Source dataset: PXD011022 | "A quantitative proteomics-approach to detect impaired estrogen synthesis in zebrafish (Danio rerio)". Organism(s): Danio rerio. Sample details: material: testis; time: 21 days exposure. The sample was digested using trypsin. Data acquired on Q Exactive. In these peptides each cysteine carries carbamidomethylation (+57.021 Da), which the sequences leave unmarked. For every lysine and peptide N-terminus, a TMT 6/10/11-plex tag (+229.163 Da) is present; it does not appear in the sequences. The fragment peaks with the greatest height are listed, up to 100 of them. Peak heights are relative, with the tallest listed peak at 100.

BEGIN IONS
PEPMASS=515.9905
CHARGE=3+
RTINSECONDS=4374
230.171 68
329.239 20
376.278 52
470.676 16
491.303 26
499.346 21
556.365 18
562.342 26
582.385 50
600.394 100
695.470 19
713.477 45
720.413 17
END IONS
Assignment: VIGTLLGTADK
Conf.: very strong
Modifications: only the fixed ones; Explained intensity: 93%; Cleavages seen: 8 of 10; Species: Danio rerio; Measured neutral mass: 1544.950 Da; Order taken from the database: I2-G3, G7-T8
Identified fragments:
600.394  b(4)
230.171  whole tag
376.278  y(1)
582.385  b(4)-H2O
713.477  b(5)
491.303  y(2)
562.342  y(3)
499.346  b(3)
329.239  b(1)
695.470  b(5)-H2O
720.413  y(5)